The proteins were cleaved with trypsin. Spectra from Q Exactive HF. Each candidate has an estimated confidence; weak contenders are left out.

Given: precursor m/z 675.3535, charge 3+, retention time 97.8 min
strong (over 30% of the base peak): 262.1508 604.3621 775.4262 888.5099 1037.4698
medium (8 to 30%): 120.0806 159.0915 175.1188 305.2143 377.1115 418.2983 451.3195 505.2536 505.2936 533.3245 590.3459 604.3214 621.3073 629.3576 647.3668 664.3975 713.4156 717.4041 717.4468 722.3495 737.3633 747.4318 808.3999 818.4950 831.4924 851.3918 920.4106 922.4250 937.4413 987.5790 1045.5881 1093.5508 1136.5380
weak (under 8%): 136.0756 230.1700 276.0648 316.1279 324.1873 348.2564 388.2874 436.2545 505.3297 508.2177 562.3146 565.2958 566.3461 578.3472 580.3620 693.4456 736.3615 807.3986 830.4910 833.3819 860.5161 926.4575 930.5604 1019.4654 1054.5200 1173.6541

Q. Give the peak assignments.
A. 175.1188 -> y1 | 262.1508 -> y2 | 508.2177 -> y4 | 621.3073 -> y5 | 722.3495 -> y6 | 851.3918 -> y7 | 1037.4698 -> y8 | 1136.5380 -> y9 | 418.2983 -> b1 | 533.3245 -> b2 | 590.3459 -> b3 | 647.3668 -> b4 | 775.4262 -> b5 | 888.5099 -> b6 | 987.5790 -> b7 | 1173.6541 -> b8 | 833.3819 -> y7-H2O | 1019.4654 -> y8-H2O | 737.3633 -> y13-H2O++ | 629.3576 -> b4-H2O | 505.3297 -> a2 | 747.4318 -> a5 | 860.5161 -> a6 | 316.1279 -> int. WE | 159.0915 -> imm W | 305.2143 -> cleaved tag

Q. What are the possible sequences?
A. [TMTpro]-LDGGQLVWETLMDSR
Assignment confidence: very high, 99%
Likely also present: [TMTpro]-AEVITC[Carbamidomethyl]DVLLVC[Carbamidomethyl]IGR, 3+, precursor 674.71. Ions: 505.2536 -> y4 | 505.2936 -> b2 | 604.3214 -> y5 | 604.3621 -> b3 | 717.4041 -> y6 | 717.4468 -> b4 | 818.4950 -> b5 | 830.4910 -> y7 | 1093.5508 -> b7